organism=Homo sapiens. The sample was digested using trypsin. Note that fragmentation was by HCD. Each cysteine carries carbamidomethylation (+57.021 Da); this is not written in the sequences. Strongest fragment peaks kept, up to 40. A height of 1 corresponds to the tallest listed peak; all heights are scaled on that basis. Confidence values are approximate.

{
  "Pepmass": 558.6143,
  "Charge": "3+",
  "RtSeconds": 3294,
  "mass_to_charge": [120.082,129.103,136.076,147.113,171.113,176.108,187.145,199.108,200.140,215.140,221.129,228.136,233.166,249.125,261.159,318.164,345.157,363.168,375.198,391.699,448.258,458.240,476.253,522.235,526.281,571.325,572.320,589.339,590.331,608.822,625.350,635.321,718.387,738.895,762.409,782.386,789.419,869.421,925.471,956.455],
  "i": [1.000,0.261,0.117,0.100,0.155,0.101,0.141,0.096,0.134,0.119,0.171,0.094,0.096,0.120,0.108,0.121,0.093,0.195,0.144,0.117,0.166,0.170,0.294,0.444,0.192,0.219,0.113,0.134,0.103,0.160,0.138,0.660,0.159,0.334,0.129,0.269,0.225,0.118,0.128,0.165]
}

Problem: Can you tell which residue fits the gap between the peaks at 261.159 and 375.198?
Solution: The interval measures 114.039 and matches asparagine (N), residue mass 114.043.

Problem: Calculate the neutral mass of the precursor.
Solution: The expression (m/z − 1.00728) × 3 evaluates to 1672.821 Da.

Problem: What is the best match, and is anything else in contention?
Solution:
1. FTNILESSFLM[Oxidation]NNK: 99%

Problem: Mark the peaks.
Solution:
| m/z | ion |
|---|---|
| 120.082 | imm. F |
| 129.103 | y1-H2O |
| 147.113 | y1 |
| 200.140 | int(NI-CO) |
| 221.129 | a2 |
| 228.136 | int(NI) |
| 249.125 | b2 |
| 261.159 | y2 |
| 318.164 | y5²⁺ |
| 345.157 | b3-H2O |
| 363.168 | b3 |
| 375.198 | y3 |
| 391.699 | y6²⁺ |
| 448.258 | a4 |
| 458.240 | b4-H2O |
| 476.253 | b4 |
| 522.235 | y4 |
| 571.325 | b5-H2O |
| 589.339 | b5 |
| 635.321 | y5 |
| 718.387 | b6 |
| 782.386 | y6 |
| 869.421 | y7 |
| 956.455 | y8 |

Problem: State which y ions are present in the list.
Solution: y1, y2, y3, y4, y5, y6, y7 and y8.

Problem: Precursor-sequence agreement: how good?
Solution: The calculated value is m/z 558.6116, and the resulting error is +4.8 ppm.

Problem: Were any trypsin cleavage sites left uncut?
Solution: Missed cleavages: none.

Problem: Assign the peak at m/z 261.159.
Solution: m/z 261.159 represents y2, namely the last 2 residues (NK), charge 1+.